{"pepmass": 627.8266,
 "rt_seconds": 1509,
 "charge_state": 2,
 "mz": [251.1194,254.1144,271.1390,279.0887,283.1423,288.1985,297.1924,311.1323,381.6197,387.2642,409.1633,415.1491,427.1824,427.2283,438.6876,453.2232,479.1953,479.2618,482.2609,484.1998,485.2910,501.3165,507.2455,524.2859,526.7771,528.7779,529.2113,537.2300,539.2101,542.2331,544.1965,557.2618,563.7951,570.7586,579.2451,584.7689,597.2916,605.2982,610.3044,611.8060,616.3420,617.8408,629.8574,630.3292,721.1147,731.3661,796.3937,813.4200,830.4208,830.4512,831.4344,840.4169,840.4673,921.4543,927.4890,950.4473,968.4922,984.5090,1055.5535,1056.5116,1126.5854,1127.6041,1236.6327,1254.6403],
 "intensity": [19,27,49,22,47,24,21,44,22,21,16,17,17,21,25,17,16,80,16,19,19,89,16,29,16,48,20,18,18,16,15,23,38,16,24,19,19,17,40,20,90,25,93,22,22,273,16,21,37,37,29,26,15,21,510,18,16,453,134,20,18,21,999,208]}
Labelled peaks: 254.1144 (b3-NH3) | 271.1390 (b3) | 288.1985 (y2) | 311.1323 (b4-NH3) | 387.2642 (y3) | 427.1824 (internal-PVDD) | 501.3165 (y4) | 524.2859 (b6) | 563.7951 (y11++) | 616.3420 (y5) | 731.3661 (y6) | 813.4200 (y7-NH3) | 830.4512 (y7) | 927.4890 (y8) | 984.5090 (y9) | 1055.5535 (y10) | 1126.5854 (y11) | 1254.6403 (p)
Candidate sequences:
1) QAAGPVDDNVLR (99%)
Elemental formula: C52H87N17O19
Theoretical neutral mass: 1253.6364 Da
Error: +1.8 ppm
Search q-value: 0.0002

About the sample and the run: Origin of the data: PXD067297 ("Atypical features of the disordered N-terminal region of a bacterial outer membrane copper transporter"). Sample origin: Caulobacter vibrioides NA1000. Sample details: strain: NA1000; medium: PYE. The digestion used trypsin. The instrument was timsTOF Pro.